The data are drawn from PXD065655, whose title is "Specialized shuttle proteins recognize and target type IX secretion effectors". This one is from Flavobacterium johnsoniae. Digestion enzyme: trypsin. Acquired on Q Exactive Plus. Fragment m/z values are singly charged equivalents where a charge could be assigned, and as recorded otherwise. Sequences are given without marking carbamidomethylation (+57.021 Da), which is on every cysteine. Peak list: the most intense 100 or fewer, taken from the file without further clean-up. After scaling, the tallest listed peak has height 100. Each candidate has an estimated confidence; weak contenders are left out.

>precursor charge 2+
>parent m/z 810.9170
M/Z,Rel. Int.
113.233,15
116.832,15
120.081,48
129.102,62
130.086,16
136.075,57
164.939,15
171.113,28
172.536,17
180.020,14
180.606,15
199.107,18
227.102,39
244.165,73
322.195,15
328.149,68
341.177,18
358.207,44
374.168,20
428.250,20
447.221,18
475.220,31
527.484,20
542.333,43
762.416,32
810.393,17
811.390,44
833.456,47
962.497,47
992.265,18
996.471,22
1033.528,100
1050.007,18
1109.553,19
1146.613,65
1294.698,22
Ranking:
1. TPEFLAEAGYALNPK 99%
Modifications: none | Error: -0.0 ppm | Bonds covered: 10 of 14 | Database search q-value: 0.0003 | Residues the ladder does not order: T1-P2, G9-Y10, A11-L12, P14-K15
Peak identities: 120.081 (imm(F)), 129.102 (y1-H2O), 130.086 (y1-NH3), 136.075 (imm(Y)), 171.113 (a2), 199.107 (b2), 227.102 (int(PE)), 244.165 (y2), 328.149 (b3), 341.177 (y3-NH3), 358.207 (y3), 374.168 (int(PEF)), 447.221 (a4), 475.220 (b4), 542.333 (y5), 762.416 (y7), 833.456 (y8), 962.497 (y9), 1033.528 (y10), 1146.613 (y11)